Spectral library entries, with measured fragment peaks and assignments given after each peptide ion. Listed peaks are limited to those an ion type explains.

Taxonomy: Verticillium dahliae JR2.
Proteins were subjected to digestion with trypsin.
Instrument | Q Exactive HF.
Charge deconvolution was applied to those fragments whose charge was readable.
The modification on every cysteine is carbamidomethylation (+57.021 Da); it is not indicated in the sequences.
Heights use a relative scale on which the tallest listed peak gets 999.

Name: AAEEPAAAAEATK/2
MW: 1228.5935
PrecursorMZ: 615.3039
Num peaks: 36
102.055 112 immonium E
115.087 223 a_2
129.102 51 y_1-H2O
141.102 71 int(PA-CO)
143.082 423 b_2
147.113 41 y_1
169.098 78 int(PA)
173.092 33 int(AT)
201.087 111 int(AE)
209.091 11 int(EP-H2O)
227.102 15 int(EP)
231.097 42 int(EE-CO)
240.134 57 int(PAA)
241.082 102 int(EE-H2O)
244.129 36 a_3
248.159 31 y_2
259.092 190 int(EE)
272.124 270 b_3
311.172 53 int(PAAA)
312.119 29 int(AEE-H2O)
319.198 43 y_3
330.129 58 int(AEE)
338.134 33 int(EEP-H2O)
356.144 11 int(EEP)
373.172 53 a_4
382.207 26 int(PAAAA)
401.166 57 b_4
448.238 52 y_4
511.252 71 int(PAAAAE)
519.277 84 y_5
590.314 111 y_6
661.350 132 y_7
732.387 85 y_8
829.442 999 y_9
940.468 27 y_10-H2O
1087.518 32 y_11
Match probability: 0.99

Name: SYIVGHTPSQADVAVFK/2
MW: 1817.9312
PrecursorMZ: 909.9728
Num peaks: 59
129.102 182 y_1-H2O
130.087 94 y_1-NH3
136.076 34 immonium Y
147.113 203 y_1
167.093 51 int(GH-CO)
171.113 14 int(VA)
195.088 122 int(GH)
223.108 285 a_2
239.114 143 int(HT)
251.103 624 b_2
270.182 26 int(IVG)
276.172 90 y_2-H2O
277.151 24 y_2-NH3
278.124 29 int(GHT-H2O)
286.141 39 int(TPS)
294.182 624 y_2
296.135 160 int(GHT)
364.187 497 b_3
384.189 29 int(PSQA)
393.250 175 y_3
395.205 92 int(VGHT)
463.253 61 b_4
464.288 259 y_4
492.283 17 a_5
499.217 83 int(PSQAD)
520.279 39 b_5
563.355 231 y_5
598.284 47 int(PSQADV)
628.800 231 b_12 2+
639.326 63 b_6-H2O
657.337 252 b_6
669.326 193 b_13-H2O 2+
669.843 64 y_13-H2O 2+
730.387 74 a_7
740.375 117 b_7-H2O
749.418 66 y_7
758.383 479 b_7
784.924 26 y_15 2+
877.477 29 y_8
1061.563 999 y_10
1070.527 17 b_10
1141.569 31 b_11
1144.592 30 y_11-H2O
1162.608 418 y_11
1238.580 150 b_12-H2O
1256.592 286 b_12
1281.654 142 y_12-H2O
1299.672 77 y_12
1355.668 139 b_13
1356.689 385 y_13
1408.688 64 b_14-H2O
1426.701 361 b_14
1437.748 87 y_14-H2O
1455.760 107 y_14
1507.758 31 b_15-H2O
1508.749 41 b_15-NH3
1525.773 192 b_15
1672.833 38 b_16
1818.937 755 precursor
Match probability: 0.99

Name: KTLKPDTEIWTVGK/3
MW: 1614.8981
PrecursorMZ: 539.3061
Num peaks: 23
129.102 999 y_1-H2O
130.087 132 y_1-NH3
147.113 195 y_1
159.092 310 immonium W
186.123 89 y_2-H2O
187.107 246 y_2-NH3
204.135 342 y_2
213.123 21 b_2-NH3
303.203 139 y_3
343.236 21 b_3
404.251 149 y_4
443.176 51 int(PDTE)
471.327 21 b_4
533.300 20 precursor-H2O 3+
533.627 22 precursor-NH3 3+
533.966 28 precursor-NH3 3+ isotope
590.332 269 y_5
703.402 116 y_6
913.487 77 b_8
933.508 25 y_8
1026.578 42 b_9
1145.585 249 y_10
1273.668 123 y_11
Match probability: 0.99

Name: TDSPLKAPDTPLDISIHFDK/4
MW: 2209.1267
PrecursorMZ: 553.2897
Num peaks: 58
157.097 100 int(SP-CO)
169.097 34 int(AP)
173.128 79 int(IS-CO)
183.149 639 int(PL-CO)
185.092 120 int(SP)
189.087 551 a_2
200.139 88 int(KA)
201.123 206 int(IS)
203.066 31 int(DS)
211.144 254 int(PL)
213.087 175 int(PD)
217.082 977 b_2
229.118 91 int(LD)
242.186 46 int(LK)
262.139 152 y_2
273.636 74 y_4 2+
280.164 93 int(SPL-H2O)
285.133 176 int(HF)
298.174 59 int(SPL)
304.113 108 b_3
314.135 195 int(PDT)
326.171 453 int(PLD)
330.179 30 y_5 2+
338.181 124 int(SIH)
339.240 68 int(PLK)
385.170 95 int(APDT)
400.160 95 int(HFD)
405.720 44 b_8 2+
409.208 349 y_3
410.274 81 int(PLKA)
427.218 41 int(DTPL)
430.238 207 y_7 2+
439.251 44 int(PLDI)
487.751 43 y_8 2+
488.255 44 y_8 2+ isotope
496.243 41 b_5-H2O
526.290 85 int(PLDIS)
528.256 97 y_4-H2O
544.286 120 y_9 2+
546.266 578 y_4
643.339 62 y_11 2+
659.353 284 y_5
695.366 134 b_7-H2O
713.371 185 b_7
728.374 37 y_6-H2O
746.385 842 y_6
792.423 43 b_8-H2O
810.438 229 b_8
859.474 450 y_7
907.450 37 b_9-H2O
925.461 92 b_9
956.472 33 y_8-H2O
974.492 999 y_8
1087.571 309 y_9
1184.628 906 y_10
1479.744 59 y_13-H2O
1497.757 86 y_13
1696.884 49 y_15
Match probability: 0.99

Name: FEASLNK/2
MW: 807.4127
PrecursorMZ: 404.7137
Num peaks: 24
84.081 24 immonium K-NH3
86.097 80 immonium L/I
87.056 16 immonium N
102.055 52 immonium E
120.081 999 immonium F
129.103 131 y_1-H2O
130.086 20 y_1-NH3
147.113 43 y_1
159.077 21 int(AS)
228.135 28 int(LN)
243.145 21 y_2-H2O
244.130 56 y_2-NH3
249.124 455 a_2
261.156 192 y_2
270.109 11 int(EAS-H2O)
277.119 182 b_2
288.119 19 int(EAS)
315.168 10 int(SLN)
374.240 59 y_3
461.273 72 y_4
514.300 24 y_5-H2O
532.310 345 y_5
643.342 37 y_6-H2O
661.350 79 y_6
Match probability: 0.99

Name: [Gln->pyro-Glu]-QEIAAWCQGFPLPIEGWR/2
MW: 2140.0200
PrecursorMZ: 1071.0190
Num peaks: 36
159.092 71 immonium W
175.119 95 y_1
183.149 25 int(PL-CO)
211.144 15 int(PL)
258.123 37 int(AW)
289.097 70 int(CQ)
326.172 54 a_3
329.161 12 int(AAW)
346.116 122 int(CQG)
354.166 233 b_3
361.196 15 y_2
397.207 42 a_4
418.154 28 int(AWC)
418.219 207 y_3
425.203 580 b_4
468.244 10 a_5
475.175 55 int(WCQ)
493.185 37 int(CQGF)
496.240 494 b_5
532.197 33 int(WCQG)
547.265 145 y_4
654.325 13 a_6
664.305 11 b_6-H2O
682.320 191 b_6
740.374 11 y_6-NH3
757.399 602 y_6
842.352 21 b_7
870.480 25 y_7
950.503 10 y_8-NH3
967.536 999 y_8
1027.430 140 b_9
1114.607 77 y_9
1171.627 357 y_10
1299.685 139 y_11
1442.692 13 y_12-NH3
1459.715 175 y_12
Match probability: 0.99